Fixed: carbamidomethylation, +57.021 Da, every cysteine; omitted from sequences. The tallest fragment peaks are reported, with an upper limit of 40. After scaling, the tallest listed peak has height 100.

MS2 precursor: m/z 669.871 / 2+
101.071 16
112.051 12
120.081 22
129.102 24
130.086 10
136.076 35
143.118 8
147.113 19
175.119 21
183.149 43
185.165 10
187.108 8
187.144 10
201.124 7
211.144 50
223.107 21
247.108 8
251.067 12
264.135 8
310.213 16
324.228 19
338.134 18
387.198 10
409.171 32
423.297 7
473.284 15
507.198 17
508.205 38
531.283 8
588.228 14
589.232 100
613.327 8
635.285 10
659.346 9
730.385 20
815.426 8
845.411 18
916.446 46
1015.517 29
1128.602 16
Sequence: LPLVADAADAQVR
Posterior probability: 99%
Modified residues: none
Elemental formula: C58H99N17O19
Share of listed intensity explained: 41%
Bond coverage: 9 of 12
Protein match: Protein TIC 20 (D9Q98_004375, A0A9D4TPR3)
Species: Chlorella vulgaris
Precursor neutral mass: 1337.727 Da
Residues the ladder does not order: A8-D9, A10-V12
Fragment ions: 211.144 is b2, 916.446 is y9, 183.149 is a2, 1015.517 is y10, 175.119 is y1, 730.385 is y7, 324.228 is b3, 845.411 is y8, 1128.602 is y11, 101.071 is immonium Q, 310.213 is int(PLV), 473.284 is y4, 659.346 is y6, 613.327 is y12++, 423.297 is b4

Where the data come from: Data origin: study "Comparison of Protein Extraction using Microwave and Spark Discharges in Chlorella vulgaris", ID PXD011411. Material from Chlorella vulgaris was analysed. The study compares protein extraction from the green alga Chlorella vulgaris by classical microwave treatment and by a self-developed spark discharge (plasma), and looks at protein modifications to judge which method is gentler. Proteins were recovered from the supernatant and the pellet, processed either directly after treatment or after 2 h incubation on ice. Sample details: material: whole cells; treatment: spark discharge; extract: pellet; time: directly processed. Enzyme used for proteolysis: trypsin. Instrument: Q Exactive (fragmentation by HCD).